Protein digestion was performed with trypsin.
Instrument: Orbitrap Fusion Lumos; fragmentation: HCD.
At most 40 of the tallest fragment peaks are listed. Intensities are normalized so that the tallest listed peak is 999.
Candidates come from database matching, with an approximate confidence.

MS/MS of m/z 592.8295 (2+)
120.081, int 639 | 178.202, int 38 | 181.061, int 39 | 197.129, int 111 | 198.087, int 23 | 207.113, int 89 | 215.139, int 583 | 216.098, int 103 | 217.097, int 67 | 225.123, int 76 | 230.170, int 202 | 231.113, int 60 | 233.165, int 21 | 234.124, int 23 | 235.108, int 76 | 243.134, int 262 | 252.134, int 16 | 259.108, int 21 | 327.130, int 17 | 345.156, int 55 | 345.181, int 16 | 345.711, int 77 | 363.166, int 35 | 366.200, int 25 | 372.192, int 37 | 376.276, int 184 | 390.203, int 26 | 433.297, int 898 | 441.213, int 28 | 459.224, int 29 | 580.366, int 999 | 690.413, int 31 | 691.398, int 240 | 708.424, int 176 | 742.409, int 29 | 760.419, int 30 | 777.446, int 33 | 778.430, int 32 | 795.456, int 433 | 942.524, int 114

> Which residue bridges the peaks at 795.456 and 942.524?
The difference is 147.068, which corresponds to phenylalanine (F), residue mass 147.068.

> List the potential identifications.
ELFSQFGK(+229.16)
Certainty: 0.99
Runners-up: none

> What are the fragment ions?
376.276 -> y1 +K(+229.16) | 433.297 -> y2 +G | 580.366 -> y3 +F | 708.424 -> y4 +Q | 795.456 -> y5 +S | 942.524 -> y6 +F | 243.134 -> b2 +EL | 390.203 -> b3 +F | 690.413 -> y4-H2O | 691.398 -> y4-NH3 | 777.446 -> y5-H2O | 778.430 -> y5-NH3 | 225.123 -> b2-H2O | 372.192 -> b3-H2O | 459.224 -> b4-H2O | 215.139 -> a2 | 198.087 -> int(SQ-H2O) | 207.113 -> int(FS-CO) | 216.098 -> int(SQ) | 217.097 -> int(FS-H2O) | 235.108 -> int(FS) | 345.156 -> int(FSQ-H2O) | 363.166 -> int(FSQ) | 120.081 -> immonium F | 230.170 -> tag ion

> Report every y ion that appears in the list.
y1, y2, y3, y4, y5 and y6.